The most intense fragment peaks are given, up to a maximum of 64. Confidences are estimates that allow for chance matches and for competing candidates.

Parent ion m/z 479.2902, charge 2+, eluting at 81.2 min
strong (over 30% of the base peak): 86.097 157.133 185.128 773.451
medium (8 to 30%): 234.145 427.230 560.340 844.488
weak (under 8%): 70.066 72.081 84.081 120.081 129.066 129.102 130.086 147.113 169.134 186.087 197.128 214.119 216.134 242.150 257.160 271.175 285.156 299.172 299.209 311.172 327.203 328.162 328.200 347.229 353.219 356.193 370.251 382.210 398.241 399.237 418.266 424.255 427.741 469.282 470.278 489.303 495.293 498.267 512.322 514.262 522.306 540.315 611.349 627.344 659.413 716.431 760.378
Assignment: LAGGVAAAISK
Confidence in the match: 0.99
Elemental formula: C42H76N12O13
Bonds covered: 10 of 10
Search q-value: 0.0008
Organism: Homo sapiens
Measured neutral mass: 956.566 Da
Interpreted peaks:
ion	m/z
y(1)	147.11
y(2)	234.15
y(3)	347.23
y(4)	418.27
y(5)	489.30
y(6)	560.34
y(7)	659.41
y(8)	716.43
y(9)	773.45
y(10)	844.49
b(2)	185.13
b(3)	242.15
b(4)	299.17
b(5)	398.24
b(6)	469.28
b(7)	540.32
b(8)	611.35
y(1)-18	129.10
y(1)-17	130.09
y(2)-18	216.13
b(7)-18	522.31
a(2)	157.13
a(4)	271.18
a(7)	512.32
int(AG)	129.07
int(AGG)	186.09
int(GGV)	214.12
int(AGGV)	285.16
int(AAAI)	327.20
V immonium	72.08
K-17 immonium	84.08
L/I immonium	86.10

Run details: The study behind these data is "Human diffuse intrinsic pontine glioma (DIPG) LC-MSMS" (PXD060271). The sample originates from Homo sapiens. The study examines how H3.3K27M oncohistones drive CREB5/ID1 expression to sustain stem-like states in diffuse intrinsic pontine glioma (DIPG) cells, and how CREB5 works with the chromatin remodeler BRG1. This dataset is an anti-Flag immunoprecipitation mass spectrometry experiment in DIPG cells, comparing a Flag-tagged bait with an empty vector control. Sample details: material: cells; extract: anti-Flag immunoprecipitation. The digestion used trypsin. Spectra were acquired by HCD fragmentation; the instrument was Q Exactive HF.